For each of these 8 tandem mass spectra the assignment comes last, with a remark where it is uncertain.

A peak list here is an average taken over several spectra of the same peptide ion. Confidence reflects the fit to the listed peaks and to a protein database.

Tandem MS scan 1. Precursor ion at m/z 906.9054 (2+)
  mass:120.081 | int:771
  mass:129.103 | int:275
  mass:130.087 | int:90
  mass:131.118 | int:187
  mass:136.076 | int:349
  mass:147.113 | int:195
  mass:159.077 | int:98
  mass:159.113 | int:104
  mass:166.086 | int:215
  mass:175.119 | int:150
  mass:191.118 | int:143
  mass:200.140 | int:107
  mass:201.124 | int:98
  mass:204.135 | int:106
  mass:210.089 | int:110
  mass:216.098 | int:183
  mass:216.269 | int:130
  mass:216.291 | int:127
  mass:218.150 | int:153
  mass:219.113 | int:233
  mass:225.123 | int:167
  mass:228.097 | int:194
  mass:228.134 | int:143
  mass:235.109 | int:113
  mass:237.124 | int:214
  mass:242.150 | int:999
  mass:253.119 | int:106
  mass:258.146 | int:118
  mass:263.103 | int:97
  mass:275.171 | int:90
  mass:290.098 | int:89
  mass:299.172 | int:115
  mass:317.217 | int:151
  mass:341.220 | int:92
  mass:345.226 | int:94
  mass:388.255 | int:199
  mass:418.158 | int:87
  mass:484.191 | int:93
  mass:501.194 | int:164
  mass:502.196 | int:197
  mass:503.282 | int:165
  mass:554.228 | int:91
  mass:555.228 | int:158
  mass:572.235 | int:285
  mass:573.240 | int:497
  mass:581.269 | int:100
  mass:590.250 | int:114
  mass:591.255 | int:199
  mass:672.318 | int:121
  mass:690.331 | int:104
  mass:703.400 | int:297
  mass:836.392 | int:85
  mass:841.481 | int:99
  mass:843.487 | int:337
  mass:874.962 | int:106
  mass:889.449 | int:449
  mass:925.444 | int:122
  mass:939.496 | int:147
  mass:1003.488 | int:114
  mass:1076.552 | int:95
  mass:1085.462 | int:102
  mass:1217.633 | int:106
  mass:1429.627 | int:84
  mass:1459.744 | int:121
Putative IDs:
1. GTSVDGHSLASSNTDFAF | 0.90
Order not shown by the fragments: G1-T2, S3-A10, S11-D15
Assigned peaks: 120.08 -> imm(F), 159.08 -> b2, 166.09 -> y1, 219.11 -> y2-H2O, 228.10 -> b3-H2O, 237.12 -> y2, 836.39 -> b9-H2O, 925.44 -> b10, 1429.63 -> b15

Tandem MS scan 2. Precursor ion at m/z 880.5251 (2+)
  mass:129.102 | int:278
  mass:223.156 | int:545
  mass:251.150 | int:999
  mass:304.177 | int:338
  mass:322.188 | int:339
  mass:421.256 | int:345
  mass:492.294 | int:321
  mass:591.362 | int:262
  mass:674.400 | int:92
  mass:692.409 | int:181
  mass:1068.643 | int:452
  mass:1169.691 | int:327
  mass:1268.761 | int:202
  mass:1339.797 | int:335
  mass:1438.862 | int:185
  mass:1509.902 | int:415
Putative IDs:
1. HLAVAVTPVAGQLDLKK | 0.90
Taxon: Escherichia coli; Order not shown by the fragments: H1-L2, P8-K17
Assigned peaks: 129.10 -> y1-H2O, 223.16 -> a2, 251.15 -> b2, 304.18 -> b3-H2O, 322.19 -> b3, 421.26 -> b4, 492.29 -> b5, 591.36 -> b6, 674.40 -> b7-H2O, 692.41 -> b7, 1068.64 -> y10, 1169.69 -> y11, 1268.76 -> y12, 1339.80 -> y13, 1438.86 -> y14, 1509.90 -> y15

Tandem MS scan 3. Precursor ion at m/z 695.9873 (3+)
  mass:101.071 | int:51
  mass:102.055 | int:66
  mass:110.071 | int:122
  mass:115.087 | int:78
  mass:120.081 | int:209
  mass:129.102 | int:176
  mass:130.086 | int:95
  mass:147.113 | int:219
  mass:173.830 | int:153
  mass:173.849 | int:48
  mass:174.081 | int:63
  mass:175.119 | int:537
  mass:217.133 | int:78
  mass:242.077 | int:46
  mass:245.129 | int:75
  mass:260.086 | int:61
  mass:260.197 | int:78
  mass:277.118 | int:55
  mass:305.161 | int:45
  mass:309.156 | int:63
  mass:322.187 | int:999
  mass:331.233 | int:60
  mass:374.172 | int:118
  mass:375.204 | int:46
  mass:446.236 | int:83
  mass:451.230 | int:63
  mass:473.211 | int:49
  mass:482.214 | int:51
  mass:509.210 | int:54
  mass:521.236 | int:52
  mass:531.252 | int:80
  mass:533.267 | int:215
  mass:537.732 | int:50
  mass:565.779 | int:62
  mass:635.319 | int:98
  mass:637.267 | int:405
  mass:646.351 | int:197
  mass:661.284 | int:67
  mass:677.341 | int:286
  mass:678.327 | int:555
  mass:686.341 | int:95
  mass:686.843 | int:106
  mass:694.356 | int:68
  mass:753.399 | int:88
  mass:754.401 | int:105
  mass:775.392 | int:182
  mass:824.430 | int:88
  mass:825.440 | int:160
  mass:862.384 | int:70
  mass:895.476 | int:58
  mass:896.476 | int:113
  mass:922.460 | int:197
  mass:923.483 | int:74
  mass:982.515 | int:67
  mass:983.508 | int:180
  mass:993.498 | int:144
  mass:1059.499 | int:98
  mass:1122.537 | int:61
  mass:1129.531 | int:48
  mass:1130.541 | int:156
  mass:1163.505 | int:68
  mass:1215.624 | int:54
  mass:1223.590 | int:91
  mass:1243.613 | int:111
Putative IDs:
1. HEN(deam)QQPQTEAFELSAAER | 0.80
2. HENQQPQ(deam)TEAFELSAAER | 0.15
Taxon: Escherichia coli
Assigned peaks under the best match: 101.07 -> imm(Q), 102.06 -> imm(E), 110.07 -> imm(H), 120.08 -> imm(F), 175.12 -> y1, 446.24 -> y4, 533.27 -> y5, 646.35 -> y6, 775.39 -> y7, 922.46 -> y8, 993.50 -> y9, 1122.54 -> y10, 1223.59 -> y11

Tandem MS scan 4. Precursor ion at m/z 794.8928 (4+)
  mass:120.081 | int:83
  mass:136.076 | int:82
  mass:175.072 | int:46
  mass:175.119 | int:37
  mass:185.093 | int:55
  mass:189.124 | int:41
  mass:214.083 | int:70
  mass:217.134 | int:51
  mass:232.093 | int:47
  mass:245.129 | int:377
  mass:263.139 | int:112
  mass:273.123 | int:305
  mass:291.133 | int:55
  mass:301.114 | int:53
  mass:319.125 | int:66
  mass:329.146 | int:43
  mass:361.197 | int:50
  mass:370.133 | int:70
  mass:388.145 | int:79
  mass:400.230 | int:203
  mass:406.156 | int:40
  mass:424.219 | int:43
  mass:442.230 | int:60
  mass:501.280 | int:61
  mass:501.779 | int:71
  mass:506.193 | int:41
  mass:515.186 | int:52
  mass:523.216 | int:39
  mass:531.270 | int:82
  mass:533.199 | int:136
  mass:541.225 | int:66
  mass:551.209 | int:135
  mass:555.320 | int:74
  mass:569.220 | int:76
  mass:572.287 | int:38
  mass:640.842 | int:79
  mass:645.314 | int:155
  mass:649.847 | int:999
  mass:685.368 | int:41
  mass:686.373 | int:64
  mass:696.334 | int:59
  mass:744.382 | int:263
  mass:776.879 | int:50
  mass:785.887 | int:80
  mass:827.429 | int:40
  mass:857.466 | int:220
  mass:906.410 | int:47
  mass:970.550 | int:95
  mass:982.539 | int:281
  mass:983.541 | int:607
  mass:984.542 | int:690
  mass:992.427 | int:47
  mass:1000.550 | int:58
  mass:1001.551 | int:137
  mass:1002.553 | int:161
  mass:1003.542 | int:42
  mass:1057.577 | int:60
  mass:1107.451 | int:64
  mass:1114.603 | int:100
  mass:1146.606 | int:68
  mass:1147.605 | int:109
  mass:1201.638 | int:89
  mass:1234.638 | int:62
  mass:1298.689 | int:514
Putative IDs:
1. GQKVHVSISNEGADTYLFGPGIDDSVDLSR | 0.60
Assigned peaks: 120.08 -> imm(F), 136.08 -> imm(Y), 175.12 -> y1, 217.13 -> b6+++, 245.13 -> y2-NH3, 572.29 -> y5-NH3, 645.31 -> b13-H2O++, 827.43 -> y15++, 906.41 -> y8

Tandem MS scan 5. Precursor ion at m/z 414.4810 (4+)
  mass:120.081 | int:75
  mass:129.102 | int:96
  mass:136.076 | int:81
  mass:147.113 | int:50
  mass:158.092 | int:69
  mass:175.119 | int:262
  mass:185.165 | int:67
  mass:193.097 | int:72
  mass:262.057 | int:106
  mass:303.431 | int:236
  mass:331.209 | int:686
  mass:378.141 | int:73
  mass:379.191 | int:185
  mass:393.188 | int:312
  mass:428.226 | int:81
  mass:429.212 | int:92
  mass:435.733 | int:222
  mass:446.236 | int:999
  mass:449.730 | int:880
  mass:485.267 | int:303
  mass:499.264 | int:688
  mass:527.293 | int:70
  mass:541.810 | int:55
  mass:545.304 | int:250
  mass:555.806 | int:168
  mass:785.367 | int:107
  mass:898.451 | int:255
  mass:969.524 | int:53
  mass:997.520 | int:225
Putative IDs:
1. GYDHRGVLVLVDGVR | 0.99
Order not shown by the fragments: G1-V7, G13-V14
Assigned peaks: 136.08 -> imm(Y), 158.09 -> y1-NH3, 175.12 -> y1, 193.10 -> a2, 331.21 -> y3, 393.19 -> b7++, 428.23 -> y4-H2O, 429.21 -> y4-NH3, 446.24 -> y4, 449.73 -> b8++, 499.26 -> b9++, 527.29 -> y5-H2O, 545.30 -> y5, 555.81 -> b10++, 785.37 -> b7, 898.45 -> b8, 969.52 -> a9, 997.52 -> b9

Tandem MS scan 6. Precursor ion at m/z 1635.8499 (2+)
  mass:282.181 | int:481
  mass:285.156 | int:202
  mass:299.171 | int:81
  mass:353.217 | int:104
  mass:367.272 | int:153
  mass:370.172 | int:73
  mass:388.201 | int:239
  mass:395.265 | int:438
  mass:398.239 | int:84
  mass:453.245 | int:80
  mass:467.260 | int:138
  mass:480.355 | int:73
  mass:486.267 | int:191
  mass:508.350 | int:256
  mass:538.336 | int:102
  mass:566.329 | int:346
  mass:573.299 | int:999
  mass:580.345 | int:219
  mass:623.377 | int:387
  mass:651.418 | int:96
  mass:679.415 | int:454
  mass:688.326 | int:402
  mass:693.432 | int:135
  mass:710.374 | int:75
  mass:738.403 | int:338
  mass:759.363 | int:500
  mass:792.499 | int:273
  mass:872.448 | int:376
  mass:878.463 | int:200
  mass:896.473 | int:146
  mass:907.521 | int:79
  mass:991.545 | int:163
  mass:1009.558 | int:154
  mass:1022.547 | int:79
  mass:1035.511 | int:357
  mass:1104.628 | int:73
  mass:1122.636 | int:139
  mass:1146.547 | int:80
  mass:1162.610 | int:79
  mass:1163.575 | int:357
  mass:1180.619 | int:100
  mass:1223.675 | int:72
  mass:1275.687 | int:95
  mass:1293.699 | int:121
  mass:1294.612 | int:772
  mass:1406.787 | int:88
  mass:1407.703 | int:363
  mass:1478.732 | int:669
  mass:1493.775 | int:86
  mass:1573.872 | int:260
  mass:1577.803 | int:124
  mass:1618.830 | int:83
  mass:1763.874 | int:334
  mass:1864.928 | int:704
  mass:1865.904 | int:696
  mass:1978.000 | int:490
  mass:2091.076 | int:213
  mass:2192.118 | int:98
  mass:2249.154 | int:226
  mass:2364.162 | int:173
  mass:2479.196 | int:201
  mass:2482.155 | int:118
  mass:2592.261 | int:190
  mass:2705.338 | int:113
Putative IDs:
1. GQVPALLLDDGTLLTEGVAIMQYLADSVPDR | 0.99
Taxon: Escherichia coli; Order not shown by the fragments: G1-V3, P4-A5, E16-G17, V28-R31
Assigned peaks: 282.18 -> int. PAL, 285.16 -> b3, 370.17 -> y3-NH3, 395.27 -> int. PALL, 453.25 -> b5, 486.27 -> y4, 508.35 -> int. PALLL, 538.34 -> a6, 566.33 -> b6, 573.30 -> y5, 623.38 -> int. PALLLD, 651.42 -> a7, 679.42 -> b7, 688.33 -> y6, 759.36 -> y7, 792.50 -> b8, 872.45 -> y8, 907.52 -> b9, 1022.55 -> b10, 1035.51 -> y9, 1146.55 -> y10-NH3, 1162.61 -> b12-H2O, 1163.58 -> y10, 1180.62 -> b12, 1275.69 -> b13-H2O, 1293.70 -> b13, 1294.61 -> y11, 1406.79 -> b14, 1407.70 -> y12, 1478.73 -> y13, 1493.78 -> y28++, 1577.80 -> y14, 1763.87 -> y16, 1864.93 -> y17, 1865.90 -> y17 isotope, 1978.00 -> y18, 2091.08 -> y19, 2192.12 -> y20, 2249.15 -> y21, 2364.16 -> y22, 2479.20 -> y23, 2592.26 -> y24, 2705.34 -> y25

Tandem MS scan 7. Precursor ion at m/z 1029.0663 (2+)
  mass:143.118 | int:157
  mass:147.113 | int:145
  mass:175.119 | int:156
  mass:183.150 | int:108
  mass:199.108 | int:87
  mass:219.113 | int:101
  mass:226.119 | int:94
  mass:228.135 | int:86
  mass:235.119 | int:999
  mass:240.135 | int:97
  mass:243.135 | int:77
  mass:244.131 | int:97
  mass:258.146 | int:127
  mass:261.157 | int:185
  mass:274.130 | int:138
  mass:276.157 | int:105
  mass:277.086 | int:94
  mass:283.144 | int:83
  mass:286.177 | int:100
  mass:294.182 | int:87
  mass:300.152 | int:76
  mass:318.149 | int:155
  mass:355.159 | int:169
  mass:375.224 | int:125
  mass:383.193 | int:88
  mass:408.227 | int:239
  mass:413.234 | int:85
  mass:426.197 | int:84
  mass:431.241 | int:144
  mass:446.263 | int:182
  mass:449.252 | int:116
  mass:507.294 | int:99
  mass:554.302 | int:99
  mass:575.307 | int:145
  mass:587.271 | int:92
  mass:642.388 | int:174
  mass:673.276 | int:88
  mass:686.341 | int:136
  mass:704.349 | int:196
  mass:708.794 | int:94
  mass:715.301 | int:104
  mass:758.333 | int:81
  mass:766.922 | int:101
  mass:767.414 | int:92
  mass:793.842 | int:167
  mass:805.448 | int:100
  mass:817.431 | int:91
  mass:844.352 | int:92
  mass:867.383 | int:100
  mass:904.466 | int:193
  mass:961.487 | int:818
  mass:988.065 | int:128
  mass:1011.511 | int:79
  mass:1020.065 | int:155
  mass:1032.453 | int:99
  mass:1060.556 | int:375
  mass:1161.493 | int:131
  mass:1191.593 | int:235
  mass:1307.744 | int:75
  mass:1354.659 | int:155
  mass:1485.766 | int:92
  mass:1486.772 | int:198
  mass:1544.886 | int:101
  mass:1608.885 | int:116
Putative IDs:
1. HPTIPIGLLM(ox)YANLVFNK | 0.90
Taxon: Escherichia coli; Order not shown by the fragments: H1-P2, T3-I4, P5-L14
Assigned peaks: 147.11 -> y1, 235.12 -> b2, 244.13 -> y2-NH3, 261.16 -> y2, 408.23 -> y3, 431.24 -> b4-H2O, 449.25 -> b4, 507.29 -> y4, 766.92 -> b14-H2O++, 767.41 -> b14-NH3++, 1020.07 -> precursor-H2O++, 1544.89 -> y14-CH4SO, 1608.89 -> y14

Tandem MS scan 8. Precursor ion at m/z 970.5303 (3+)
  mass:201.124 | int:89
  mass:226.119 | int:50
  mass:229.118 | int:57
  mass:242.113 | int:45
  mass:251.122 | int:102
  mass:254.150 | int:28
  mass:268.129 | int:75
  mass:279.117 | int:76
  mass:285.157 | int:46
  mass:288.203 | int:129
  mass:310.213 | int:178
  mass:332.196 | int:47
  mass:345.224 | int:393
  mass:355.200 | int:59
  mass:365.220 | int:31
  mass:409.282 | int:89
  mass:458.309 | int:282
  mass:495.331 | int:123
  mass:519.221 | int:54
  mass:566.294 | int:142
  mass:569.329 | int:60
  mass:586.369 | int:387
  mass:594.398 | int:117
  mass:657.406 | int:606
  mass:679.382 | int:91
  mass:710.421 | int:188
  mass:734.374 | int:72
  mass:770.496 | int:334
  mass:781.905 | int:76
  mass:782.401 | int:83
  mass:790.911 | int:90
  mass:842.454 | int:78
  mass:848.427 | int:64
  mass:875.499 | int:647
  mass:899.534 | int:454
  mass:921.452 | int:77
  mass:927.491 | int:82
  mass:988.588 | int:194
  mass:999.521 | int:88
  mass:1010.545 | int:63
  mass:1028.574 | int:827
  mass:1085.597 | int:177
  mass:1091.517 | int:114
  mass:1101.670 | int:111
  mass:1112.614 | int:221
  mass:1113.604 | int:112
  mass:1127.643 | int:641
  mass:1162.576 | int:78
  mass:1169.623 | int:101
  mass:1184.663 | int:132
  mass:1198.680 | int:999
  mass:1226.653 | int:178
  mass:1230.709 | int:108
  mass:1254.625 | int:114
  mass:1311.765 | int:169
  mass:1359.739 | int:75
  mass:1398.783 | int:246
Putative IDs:
1. GKPVIVC(cam)STGIGGPSTSIAVEELAQLGIR | 0.99
Taxon: Escherichia coli; Order not shown by the fragments: G1-I5, C7-G10, P14-T16, I28-R29
Assigned peaks: 201.12 -> int. SI, 229.12 -> int. VE, 242.11 -> int. GPS, 285.16 -> int. GIGG, 288.20 -> y2, 310.21 -> int. PVI, 345.22 -> y3, 365.22 -> b4-NH3, 409.28 -> int. PVIV, 458.31 -> y4, 495.33 -> b5, 586.37 -> y5, 594.40 -> b6, 657.41 -> y6, 770.50 -> y7, 790.91 -> b17-H2O++, 899.53 -> y8, 999.52 -> b10, 1028.57 -> y9, 1112.61 -> b11, 1113.60 -> b11 isotope, 1127.64 -> y10, 1169.62 -> b12, 1198.68 -> y11, 1226.65 -> b13, 1311.77 -> y12, 1359.74 -> b28-NH3++, 1398.78 -> y13

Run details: Organism(s): Escherichia coli. Tandem mass spectra were obtained by HCD.